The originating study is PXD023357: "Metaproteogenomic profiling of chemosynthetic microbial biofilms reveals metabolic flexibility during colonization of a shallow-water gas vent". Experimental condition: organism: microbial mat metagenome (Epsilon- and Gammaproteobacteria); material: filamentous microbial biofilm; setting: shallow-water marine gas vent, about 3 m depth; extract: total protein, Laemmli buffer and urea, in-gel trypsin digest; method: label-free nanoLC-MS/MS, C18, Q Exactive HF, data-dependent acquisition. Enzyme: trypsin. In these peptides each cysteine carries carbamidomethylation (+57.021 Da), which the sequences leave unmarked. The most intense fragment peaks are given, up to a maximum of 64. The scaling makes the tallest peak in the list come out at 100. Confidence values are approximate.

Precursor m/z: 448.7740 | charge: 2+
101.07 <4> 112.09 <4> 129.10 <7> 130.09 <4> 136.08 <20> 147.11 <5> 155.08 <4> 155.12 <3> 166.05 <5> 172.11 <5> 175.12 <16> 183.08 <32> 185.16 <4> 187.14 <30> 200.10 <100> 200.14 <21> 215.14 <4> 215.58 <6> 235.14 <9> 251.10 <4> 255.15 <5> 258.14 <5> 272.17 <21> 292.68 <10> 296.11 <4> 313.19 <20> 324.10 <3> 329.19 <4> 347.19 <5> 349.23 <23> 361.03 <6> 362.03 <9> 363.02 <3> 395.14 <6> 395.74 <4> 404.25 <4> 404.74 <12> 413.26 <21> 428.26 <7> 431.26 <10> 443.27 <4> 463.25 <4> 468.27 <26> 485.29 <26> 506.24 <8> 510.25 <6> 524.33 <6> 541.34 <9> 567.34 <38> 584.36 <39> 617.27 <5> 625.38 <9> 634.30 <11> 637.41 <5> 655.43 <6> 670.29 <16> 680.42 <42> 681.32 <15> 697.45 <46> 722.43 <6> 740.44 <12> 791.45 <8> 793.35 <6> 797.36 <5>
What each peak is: 175.12 is y1 +R | 272.17 is y2 +P | 485.29 is y4 +GR | 584.36 is y5 +V | 292.68 is y5(2+) | 697.45 is y6 +I | 349.23 is y6(2+) | 413.26 is y7(2+) +Q | 200.10 is b2 +AQ | 313.19 is b3 +I | 625.38 is b6 +VGR | 722.43 is b7 +P | 255.15 is y2-NH3 | 468.27 is y4-NH3 | 567.34 is y5-NH3 | 680.42 is y6-NH3 | 404.74 is y7-NH3(2+) | 183.08 is b2-NH3 | 172.11 is a2 | 101.07 is imm Q | 112.09 is imm R-NH3
Call: AQIVGRPR (prob. 99%)
Chemical formula: C38H69N15O10
Share of listed intensity explained: 61%
Cleavages seen: 6 of 7
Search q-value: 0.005
Peptide ends: one end was not made by the enzyme